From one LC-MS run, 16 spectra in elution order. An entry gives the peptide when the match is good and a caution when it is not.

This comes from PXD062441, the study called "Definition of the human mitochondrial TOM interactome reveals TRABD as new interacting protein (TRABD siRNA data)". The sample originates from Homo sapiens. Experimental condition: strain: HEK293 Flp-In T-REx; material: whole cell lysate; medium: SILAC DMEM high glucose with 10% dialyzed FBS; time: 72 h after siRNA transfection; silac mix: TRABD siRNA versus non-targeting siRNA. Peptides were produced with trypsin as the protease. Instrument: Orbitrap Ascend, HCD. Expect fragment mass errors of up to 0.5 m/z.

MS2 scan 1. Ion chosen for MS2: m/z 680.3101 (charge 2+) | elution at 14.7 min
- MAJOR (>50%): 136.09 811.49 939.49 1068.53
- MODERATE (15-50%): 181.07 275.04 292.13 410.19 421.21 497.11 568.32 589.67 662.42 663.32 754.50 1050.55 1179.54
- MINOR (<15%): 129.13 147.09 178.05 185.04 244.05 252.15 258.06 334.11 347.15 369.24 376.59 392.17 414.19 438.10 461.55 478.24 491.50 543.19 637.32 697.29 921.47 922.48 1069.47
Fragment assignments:
185.04,y1 +R(+10.01)
410.19,y3 +PQ
568.32,y5 +AS
697.29,y6 +E
754.50,y7 +G
811.49,y8 +G
939.49,y9 +Q
1068.53,y10 +E
292.13,b2 +YQ
421.21,b3 +E
663.32,b6 +QGG
392.17,y3-H2O
921.47,y9-H2O
922.48,y9-NH3
1050.55,y10-H2O
1179.54,y11-NH3
275.04,b2-NH3
1069.47,y10 M+1
Candidate: YQEQGGEASPQR(+10.01)
Est. probability: 99%
Modified residues: a heavy SILAC label on R12
Elemental formula: C49[13C]6H84N14[15N]4O22
Calculated monoisotopic mass: 1358.6090 Da
Mass error: -2.5 ppm
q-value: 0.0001

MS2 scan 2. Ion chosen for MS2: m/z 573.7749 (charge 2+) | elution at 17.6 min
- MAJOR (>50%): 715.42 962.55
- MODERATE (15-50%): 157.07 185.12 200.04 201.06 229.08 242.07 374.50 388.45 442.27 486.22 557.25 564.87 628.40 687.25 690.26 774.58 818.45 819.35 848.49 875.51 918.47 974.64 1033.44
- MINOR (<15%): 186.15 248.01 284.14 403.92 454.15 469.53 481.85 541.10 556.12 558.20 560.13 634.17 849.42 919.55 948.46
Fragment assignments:
284.14,y2 +VR(+10.01)
442.27,y4 +GT
557.25,y5 +D
628.40,y6 +A
715.42,y7 +S
875.51,y8 +C(+57.02)
962.55,y9 +S
481.85,y9^2+
1033.44,y10 +A
687.25,b7-H2O
157.07,a2
185.12,y1 or b2
564.87,p-H2O^2+
558.20,y5 M+1
Candidate: LASC(+57.02)SADGTVR(+10.01)
Est. probability: 99%
Modified residues: carbamidomethylation on C4 and a heavy SILAC label on R11
Elemental formula: C38[13C]6H77N11[15N]4O18S
Calculated monoisotopic mass: 1145.5374 Da
Mass error: -1.9 ppm
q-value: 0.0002

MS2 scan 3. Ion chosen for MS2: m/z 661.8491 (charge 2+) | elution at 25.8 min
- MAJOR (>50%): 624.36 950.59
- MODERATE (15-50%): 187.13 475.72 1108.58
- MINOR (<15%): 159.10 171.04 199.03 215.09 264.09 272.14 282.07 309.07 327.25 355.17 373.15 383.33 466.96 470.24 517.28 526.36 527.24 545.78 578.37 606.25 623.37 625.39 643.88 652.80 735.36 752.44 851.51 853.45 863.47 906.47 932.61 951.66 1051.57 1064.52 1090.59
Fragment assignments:
282.07,y2 +PR(+10.01)
383.33,y3 +T
624.36,y6 +PGS
752.44,y7 +Q
950.59,y9 +PT
475.72,y9^2+
1051.57,y10 +T
526.36,y10^2+
1108.58,y11 +G
215.09,b2 +TL
272.14,b3 +G
373.15,b4 +T
264.09,y2-H2O
606.25,y6-H2O
735.36,y7-NH3
932.61,y9-H2O
517.28,y10-H2O^2+
1090.59,y11-H2O
545.78,y11-H2O^2+
355.17,b4-H2O
187.13,a2
853.45,y8 or b9
652.80,p-H2O^2+
625.39,y6 M+1
951.66,y9 M+1
Candidate: TLGTPTQPGSTPR(+10.01)
Est. probability: 99%
Modified residues: a heavy SILAC label on R13
Elemental formula: C49[13C]6H93N13[15N]4O20
Calculated monoisotopic mass: 1321.6865 Da
Mass error: -2.2 ppm
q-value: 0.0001

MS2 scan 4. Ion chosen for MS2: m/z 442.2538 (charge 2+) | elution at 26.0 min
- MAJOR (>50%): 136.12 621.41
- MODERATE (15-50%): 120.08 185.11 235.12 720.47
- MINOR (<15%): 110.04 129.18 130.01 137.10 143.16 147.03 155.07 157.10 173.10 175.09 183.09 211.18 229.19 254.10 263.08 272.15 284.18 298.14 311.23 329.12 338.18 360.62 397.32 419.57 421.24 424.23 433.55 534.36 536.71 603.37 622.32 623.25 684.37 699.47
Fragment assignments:
185.11,y1 +R(+10.01)
284.18,y2 +V
421.24,y3 +H
534.36,y4 +L
621.41,y5 +S
311.23,y5^2+
720.47,y6 +V
263.08,b2 +YV
699.47,b6
603.37,y5-H2O
235.12,a2
110.04,imm H
622.32,y5 M+1
Candidate: YVSLHVR(+10.01)
Est. probability: 99%
Modified residues: a heavy SILAC label on R7
Elemental formula: C34[13C]6H64N8[15N]4O10
Calculated monoisotopic mass: 882.4951 Da
Mass error: -2.3 ppm
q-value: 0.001

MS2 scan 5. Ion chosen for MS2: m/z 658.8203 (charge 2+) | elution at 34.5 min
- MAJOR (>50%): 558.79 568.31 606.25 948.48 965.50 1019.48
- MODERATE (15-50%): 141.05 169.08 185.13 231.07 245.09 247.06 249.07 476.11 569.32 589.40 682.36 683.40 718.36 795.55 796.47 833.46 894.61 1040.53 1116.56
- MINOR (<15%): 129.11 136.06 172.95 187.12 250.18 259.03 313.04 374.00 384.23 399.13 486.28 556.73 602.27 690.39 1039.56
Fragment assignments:
185.13,y1 +R(+10.01)
589.40,y4 +LYQ
718.36,y5 +E
833.46,y6 +D
948.48,y7 +D
1019.48,y8 +A
1116.56,y9 +P
558.79,y9^2+
602.27,y10^2+ +S
136.06,imm Y
Candidate: LSPADDELYQR(+10.01)
Est. probability: 99%
Modified residues: a heavy SILAC label on R11
Elemental formula: C50[13C]6H87N11[15N]4O21
Calculated monoisotopic mass: 1315.6284 Da
Mass error: -1.8 ppm
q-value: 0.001

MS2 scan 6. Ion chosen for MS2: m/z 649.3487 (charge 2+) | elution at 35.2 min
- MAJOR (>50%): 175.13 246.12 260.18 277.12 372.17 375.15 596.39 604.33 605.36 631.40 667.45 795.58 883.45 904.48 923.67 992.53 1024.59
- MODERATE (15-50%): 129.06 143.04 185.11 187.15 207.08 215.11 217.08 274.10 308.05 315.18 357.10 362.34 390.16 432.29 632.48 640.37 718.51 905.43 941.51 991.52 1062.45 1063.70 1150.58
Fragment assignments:
185.11,y1 +R(+10.01)
596.39,y5
667.45,y6 +A
795.58,y7 +Q
923.67,y8 +Q
1024.59,y9 +T
274.10,b2 +C(+57.02)L
375.15,b3 +T
631.40,b5 +QQ
246.12,a2
640.37,p-H2O^2+
632.48,b5 M+1
Candidate: C(+57.02)LTQQAVALQR(+10.01)
Est. probability: 99%
Modified residues: carbamidomethylation on C1 and a heavy SILAC label on R11
Elemental formula: C47[13C]6H94N14[15N]4O17S
Calculated monoisotopic mass: 1296.6848 Da
Mass error: -1.5 ppm
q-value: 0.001

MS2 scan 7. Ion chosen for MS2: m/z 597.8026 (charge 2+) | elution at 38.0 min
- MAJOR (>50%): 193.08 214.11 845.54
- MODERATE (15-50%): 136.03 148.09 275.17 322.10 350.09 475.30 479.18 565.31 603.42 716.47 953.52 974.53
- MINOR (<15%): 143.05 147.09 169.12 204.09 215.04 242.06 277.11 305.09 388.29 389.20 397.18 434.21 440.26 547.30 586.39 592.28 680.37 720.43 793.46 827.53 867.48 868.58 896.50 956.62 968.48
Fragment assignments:
147.09,y1 +K
204.09,y2 +G
275.17,y3 +A
388.29,y4 +L
475.30,y5 +S
603.42,y6 +Q
716.47,y7 +L
845.54,y8 +E
974.53,y9 +E
350.09,b2 +(+57.02)-YE
479.18,b3 +E
592.28,b4 +L
720.43,b5 +Q
586.39,y6-NH3
827.53,y8-H2O
193.08,a1
322.10,a2
136.03,imm Y
Candidate: (+57.02)-YEELQSLAGK
Est. probability: 70%

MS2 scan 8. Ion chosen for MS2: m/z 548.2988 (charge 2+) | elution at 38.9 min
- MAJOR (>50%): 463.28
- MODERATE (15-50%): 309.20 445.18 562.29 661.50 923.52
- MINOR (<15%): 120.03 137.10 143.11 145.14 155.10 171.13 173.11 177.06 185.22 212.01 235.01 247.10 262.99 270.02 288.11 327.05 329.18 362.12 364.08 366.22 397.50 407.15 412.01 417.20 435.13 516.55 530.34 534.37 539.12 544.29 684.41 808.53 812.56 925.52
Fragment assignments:
212.01,y2 +GK(+8.01)
309.20,y3 +P
366.22,y4 +G
463.28,y5 +P
562.29,y6 +V
661.50,y7 +V
808.53,y8 +F
923.52,y9 +D
173.11,b2 +AT
288.11,b3 +D
435.13,b4 +F
534.37,b5 +V
137.10,y1-H2O
544.29,y6-H2O
270.02,b3-H2O
417.20,b4-H2O
145.14,a2
407.15,a4
155.10,y1 or b2-H2O
120.03,imm F
Candidate: ATDFVVPGPGK(+8.01)
Est. probability: 99%
Modified residues: a heavy SILAC label on K11
Elemental formula: C44[13C]6H78N10[15N]2O15
Calculated monoisotopic mass: 1094.5852 Da
Mass error: -1.9 ppm
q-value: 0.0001

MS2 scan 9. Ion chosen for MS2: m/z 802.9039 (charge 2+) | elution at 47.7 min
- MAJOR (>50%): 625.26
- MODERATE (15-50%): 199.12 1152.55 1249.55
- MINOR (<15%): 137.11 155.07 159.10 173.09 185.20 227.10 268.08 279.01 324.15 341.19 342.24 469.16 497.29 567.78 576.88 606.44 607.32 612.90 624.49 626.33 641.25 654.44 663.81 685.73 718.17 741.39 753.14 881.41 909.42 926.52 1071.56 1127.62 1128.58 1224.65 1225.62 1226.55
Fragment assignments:
155.07,y1 +K(+8.01)
341.19,y2 +W
497.29,y4 +GV
626.33,y5 +E
741.39,y6 +D
926.52,y8 +GQ
1152.55,y10 +PE
576.88,y10^2+
1249.55,y11 +P
625.26,y11^2+
227.10,b2 +IL
137.11,y1-H2O
324.15,y2-NH3
909.42,y8-NH3
567.78,y10-H2O^2+
199.12,a2
159.10,imm W
Candidate: ILEPPEGQDEGVWK(+8.01)
Est. probability: 99%
Modified residues: a heavy SILAC label on K14
Elemental formula: C66[13C]6H109N15[15N]2O24
Calculated monoisotopic mass: 1603.7973 Da
Mass error: -2.5 ppm
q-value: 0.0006

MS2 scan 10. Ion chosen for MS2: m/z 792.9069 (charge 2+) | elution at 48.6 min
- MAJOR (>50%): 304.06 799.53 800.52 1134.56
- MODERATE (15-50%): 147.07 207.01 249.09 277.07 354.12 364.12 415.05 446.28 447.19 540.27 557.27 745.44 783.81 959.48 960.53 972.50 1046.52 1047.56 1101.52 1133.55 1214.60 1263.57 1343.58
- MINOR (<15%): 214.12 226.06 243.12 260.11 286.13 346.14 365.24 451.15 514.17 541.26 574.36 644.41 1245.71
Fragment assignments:
286.13,y2 +TR(+10.01)
415.05,y3 +E
644.41,y5 +TQ
745.44,y6 +T
972.50,y8 +NL
1101.52,y9 +E
1214.60,y10 +L
1343.58,y11 +E
354.12,b3-NH3
214.12,a2
783.81,p-H2O^2+
Candidate: QLELENLTTQETR(+10.01)
Est. probability: 99%
Modified residues: a heavy SILAC label on R13
Elemental formula: C59[13C]6H111N15[15N]4O26
Calculated monoisotopic mass: 1583.8030 Da
Mass error: -2.4 ppm
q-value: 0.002

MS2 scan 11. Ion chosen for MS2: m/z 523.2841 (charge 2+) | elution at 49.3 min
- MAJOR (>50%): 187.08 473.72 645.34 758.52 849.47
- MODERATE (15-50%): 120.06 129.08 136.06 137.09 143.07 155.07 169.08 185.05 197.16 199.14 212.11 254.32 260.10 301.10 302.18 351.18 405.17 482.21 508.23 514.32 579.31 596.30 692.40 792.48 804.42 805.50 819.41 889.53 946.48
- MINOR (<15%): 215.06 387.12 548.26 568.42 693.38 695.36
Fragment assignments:
155.07,y1 +K(+8.01)
351.18,y3 +PV
645.34,y5 +MY
792.48,y6 +F
849.47,y7 +G
946.48,y8 +P
473.72,y8^2+
197.16,b2 +VP
695.36,b6
169.08,a2
254.32,y2 or b3
120.06,imm F
136.06,imm Y
Candidate: VPGFMYPVK(+8.01)
Est. probability: 99%
Modified residues: a heavy SILAC label on K9
Elemental formula: C45[13C]6H76N8[15N]2O11S
Calculated monoisotopic mass: 1044.5558 Da
Mass error: -2.0 ppm
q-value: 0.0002

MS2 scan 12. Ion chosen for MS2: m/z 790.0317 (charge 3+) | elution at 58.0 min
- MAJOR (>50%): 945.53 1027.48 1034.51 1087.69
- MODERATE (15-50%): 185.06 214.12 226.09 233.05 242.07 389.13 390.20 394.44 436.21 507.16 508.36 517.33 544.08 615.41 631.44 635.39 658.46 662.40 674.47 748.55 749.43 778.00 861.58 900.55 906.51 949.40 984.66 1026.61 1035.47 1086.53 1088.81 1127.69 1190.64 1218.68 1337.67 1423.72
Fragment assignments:
662.40,y5
749.43,y6 +S
945.53,y8 +PV
631.44,b5
906.51,b7 +C(+57.02)D
1034.51,b8 +Q
1423.72,b11 +PYE
1027.48,b17^2+
1035.47,b8 M+1
Candidate: R(+10.01)GFFIC(+57.02)DQPYEPVSPYSC(+57.02)K(+8.01)
Est. probability: 90%
Modified residues: a heavy SILAC label on R1, carbamidomethylation on C6, carbamidomethylation on C18 and a heavy SILAC label on K19
Elemental formula: C94[13C]12H152N20[15N]6O31S2
Calculated monoisotopic mass: 2367.0783 Da
Mass error: -2.1 ppm
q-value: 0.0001

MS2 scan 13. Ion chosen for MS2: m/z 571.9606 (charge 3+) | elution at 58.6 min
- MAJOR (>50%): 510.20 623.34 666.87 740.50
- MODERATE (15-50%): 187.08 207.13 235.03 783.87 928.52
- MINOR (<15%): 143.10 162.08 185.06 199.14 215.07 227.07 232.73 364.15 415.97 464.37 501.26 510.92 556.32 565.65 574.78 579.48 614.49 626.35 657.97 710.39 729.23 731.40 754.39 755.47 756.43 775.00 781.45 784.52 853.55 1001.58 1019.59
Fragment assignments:
185.06,y1 +R(+10.01)
464.37,y3 +IR(+10.01)
232.73,y3^2+
579.48,y4 +D
1019.59,y8
510.20,y8^2+
574.78,y9^2+ +E
623.34,y10^2+ +P
415.97,y10^3+
666.87,y11^2+ +S
740.50,y12^2+ +F
783.87,y13^2+ +S
235.03,b2 +FS
1001.58,y8-H2O
501.26,y8-H2O^2+
614.49,y10-H2O^2+
657.97,y11-H2O^2+
731.40,y12-H2O^2+
775.00,y13-H2O^2+
364.15,b3-H2O
207.13,a2
Candidate: FSFSPEPTLEDIR(+10.01)R(+10.01)
Est. probability: 99%
Modified residues: a heavy SILAC label on R13 and a heavy SILAC label on R14
Elemental formula: C64[13C]12H116N12[15N]8O24
Calculated monoisotopic mass: 1712.8637 Da
Mass error: -2.2 ppm
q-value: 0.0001

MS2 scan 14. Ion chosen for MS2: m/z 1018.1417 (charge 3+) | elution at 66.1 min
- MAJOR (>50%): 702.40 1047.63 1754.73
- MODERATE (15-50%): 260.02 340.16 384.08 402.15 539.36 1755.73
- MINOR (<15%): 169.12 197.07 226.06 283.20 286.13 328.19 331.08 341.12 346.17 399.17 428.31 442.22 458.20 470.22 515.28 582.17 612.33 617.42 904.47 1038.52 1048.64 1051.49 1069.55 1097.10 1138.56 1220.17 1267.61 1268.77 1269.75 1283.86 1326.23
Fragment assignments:
442.22,y4
539.36,y5 +P
702.40,y6 +Y
904.47,y8 +SD
1051.49,y9 +F
1138.56,y10 +S
1267.61,y11 +E
1754.73,y15
1047.63,y18^2+ +PGK(+57.02)
1097.10,y19^2+ +V
1220.17,y21^2+ +DM
1269.75,y22^2+ +V
1326.23,y23^2+ +I
260.02,b3 +SGD
331.08,b4 +A
402.15,b5 +A
515.28,b6 +I
328.19,y3-NH3
384.08,b5-H2O
1038.52,b11-H2O or y18-H2O^2+
1268.77,y11 M+1
1755.73,y15 M+1
Candidate: SGDAAIVDMVPGK(+57.02)PMC(+57.02)VESFSDYPPLGR
Est. probability: 45%
Also possible: SGDAAIVDMVPGKPM(+57.02)C(+57.02)VESFSDYPPLGR (25%)

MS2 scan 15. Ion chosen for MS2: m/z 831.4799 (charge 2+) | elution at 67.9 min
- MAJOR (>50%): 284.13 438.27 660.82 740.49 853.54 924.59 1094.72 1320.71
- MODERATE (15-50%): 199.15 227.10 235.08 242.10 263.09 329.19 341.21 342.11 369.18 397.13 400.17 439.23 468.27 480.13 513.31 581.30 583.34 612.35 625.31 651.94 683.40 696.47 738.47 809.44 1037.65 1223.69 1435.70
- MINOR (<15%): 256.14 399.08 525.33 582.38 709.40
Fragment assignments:
242.10,y2 +SK(+8.01)
329.19,y3 +S
400.17,y4 +A
513.31,y5 +I
612.35,y6 +V
683.40,y7 +A
740.49,y8 +G
853.54,y9 +L
924.59,y10 +A
1037.65,y11 +L
1094.72,y12 +G
1223.69,y13 +E
1320.71,y14 +P
660.82,y14^2+
1435.70,y15 +D
227.10,b2 +IL
342.11,b3 +D
439.23,b4 +P
625.31,b6 +EG
738.47,b7 +L
809.44,b8 +A
651.94,y14-H2O^2+
709.40,y15-H2O^2+
199.15,a2
Candidate: ILDPEGLALGAVIASSK(+8.01)
Est. probability: 99%
Modified residues: a heavy SILAC label on K17
Elemental formula: C68[13C]6H128N16[15N]2O24
Calculated monoisotopic mass: 1660.9491 Da
Mass error: -2.3 ppm
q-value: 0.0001

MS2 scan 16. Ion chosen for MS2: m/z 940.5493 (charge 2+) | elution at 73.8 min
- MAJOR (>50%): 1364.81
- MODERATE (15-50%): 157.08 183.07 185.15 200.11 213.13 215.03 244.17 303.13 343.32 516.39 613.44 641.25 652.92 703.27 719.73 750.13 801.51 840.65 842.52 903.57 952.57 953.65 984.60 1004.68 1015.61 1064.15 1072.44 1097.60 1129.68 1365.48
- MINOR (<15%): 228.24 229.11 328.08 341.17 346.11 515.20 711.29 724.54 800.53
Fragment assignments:
641.25,y5
984.60,y8 +TLE
1097.60,y9 +I
1364.81,y12 +PGL
213.13,b2 +VL
516.39,b5 +TMA
613.44,b6 +P
185.15,y1 or a2
Candidate: VLTMAPGLITLEIVPFR(+10.01)
Est. probability: 85%
Modified residues: a heavy SILAC label on R17
Elemental formula: C82[13C]6H148N16[15N]4O22S
Calculated monoisotopic mass: 1879.0880 Da
Mass error: -2.1 ppm
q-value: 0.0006